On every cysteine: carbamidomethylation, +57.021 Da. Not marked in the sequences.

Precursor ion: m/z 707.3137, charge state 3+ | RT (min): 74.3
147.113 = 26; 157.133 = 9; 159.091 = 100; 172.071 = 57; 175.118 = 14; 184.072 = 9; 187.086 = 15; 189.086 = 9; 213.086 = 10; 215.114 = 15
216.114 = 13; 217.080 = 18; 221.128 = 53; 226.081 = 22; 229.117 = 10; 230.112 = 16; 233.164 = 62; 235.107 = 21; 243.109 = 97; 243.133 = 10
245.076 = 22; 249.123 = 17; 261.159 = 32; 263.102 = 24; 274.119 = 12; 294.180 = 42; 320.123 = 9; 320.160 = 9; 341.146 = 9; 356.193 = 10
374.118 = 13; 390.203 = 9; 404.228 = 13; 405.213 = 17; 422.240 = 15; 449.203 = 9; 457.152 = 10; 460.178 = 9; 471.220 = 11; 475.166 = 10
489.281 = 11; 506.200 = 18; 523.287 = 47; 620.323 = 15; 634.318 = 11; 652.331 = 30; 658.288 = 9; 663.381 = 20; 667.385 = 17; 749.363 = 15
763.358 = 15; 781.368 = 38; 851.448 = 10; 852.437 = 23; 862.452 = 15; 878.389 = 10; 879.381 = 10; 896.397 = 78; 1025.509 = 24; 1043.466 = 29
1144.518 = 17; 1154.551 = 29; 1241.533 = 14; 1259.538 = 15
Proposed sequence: NGAIDFGWDTFDEETQFK
Match probability: 99%
Also possible: nothing close
PTMs: none
Theoretical neutral mass: 2118.9171 Da
Mass error: +1.0 ppm
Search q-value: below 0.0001
Measured neutral mass: 2118.919 Da
Residues the ladder does not order: N1-G2, F6-W8
Assigned peaks: y(1) (147.113); y(2) (294.180); y(3) (422.240); y(4) (523.287); y(5) (652.331); y(6) (781.368); y(7) (896.397); y(8) (1043.466); y(9) (1144.518); y(10) (1259.538); b(2) (172.071); b(3) (243.109); b(4) (356.193); b(5) (471.220); y(3)-H2O (404.228); y(3)-NH3 (405.213); y(5)-H2O (634.318); y(6)-H2O (763.358); y(7)-H2O (878.389); y(7)-NH3 (879.381); y(10)-H2O (1241.533); b(3)-NH3 (226.081); b(7)-NH3 (658.288); a(3) (215.114); int(DT-CO) (189.086); int(DT) (217.080); int(TF-CO) (221.128); int(ID) (229.117); int(TQ) (230.112); int(DF-CO) (235.107); int(DE) (245.076); int(TF) (249.123); int(DF) (263.102); int(DFG) (320.123); int(DEE) (374.118); int(DEET) (475.166); int(DFGW) (506.200); W immonium (159.091)
Probable co-eluting peptide: FLEYLEMGWVK/2 at m/z 707.86, with b(2) (261.159); b(3) (390.203); y(4) (489.281); y(5) (620.323); y(6) (749.363); y(7) (862.452); y(8) (1025.509); y(9) (1154.551)

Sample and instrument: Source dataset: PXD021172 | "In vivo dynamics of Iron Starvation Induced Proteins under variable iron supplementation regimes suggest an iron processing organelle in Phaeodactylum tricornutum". The sample comes from Phaeodactylum tricornutum. Recorded for this sample: material: cells. Peptides were generated by digestion with trypsin. MS/MS acquired on Q Exactive Plus.